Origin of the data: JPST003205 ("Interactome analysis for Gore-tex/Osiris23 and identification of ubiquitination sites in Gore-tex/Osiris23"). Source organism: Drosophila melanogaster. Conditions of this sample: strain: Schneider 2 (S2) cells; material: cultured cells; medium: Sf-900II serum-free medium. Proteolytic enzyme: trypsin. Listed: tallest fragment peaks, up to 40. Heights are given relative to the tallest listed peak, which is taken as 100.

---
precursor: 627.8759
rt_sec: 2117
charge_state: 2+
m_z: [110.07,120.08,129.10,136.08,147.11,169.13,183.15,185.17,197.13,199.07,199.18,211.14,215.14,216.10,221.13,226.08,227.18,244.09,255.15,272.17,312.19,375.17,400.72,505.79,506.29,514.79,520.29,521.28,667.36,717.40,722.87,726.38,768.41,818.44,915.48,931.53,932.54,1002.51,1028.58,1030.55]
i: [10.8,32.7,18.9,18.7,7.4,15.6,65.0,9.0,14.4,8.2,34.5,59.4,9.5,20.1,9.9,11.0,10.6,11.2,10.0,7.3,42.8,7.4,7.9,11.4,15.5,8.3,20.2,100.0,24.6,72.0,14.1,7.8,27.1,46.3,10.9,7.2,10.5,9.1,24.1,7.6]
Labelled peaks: y1 = 147.11, y4 = 521.28, y6 = 717.40, y7 = 818.44, y8 = 931.53, y9 = 1028.58, y9(2+) = 514.79, b2 = 227.18, y1-18 = 129.10, y7-18(2+) = 400.72, y9-18(2+) = 505.79, a2 = 199.18, internal PV-28 = 169.13, internal IP-28 = 183.15, internal PV = 197.13, internal IP = 211.14, internal LT = 215.14, internal PLT = 312.19, internal PNY = 375.17, Imm-Y = 136.08
Likeliest peptide: LIPLTPVPNYK (99%)
Modifications: none
Elemental formula: C61H99N13O15
Precursor error: -0.9 ppm
Explained intensity: 68%
Precursor neutral mass: 1253.737 Da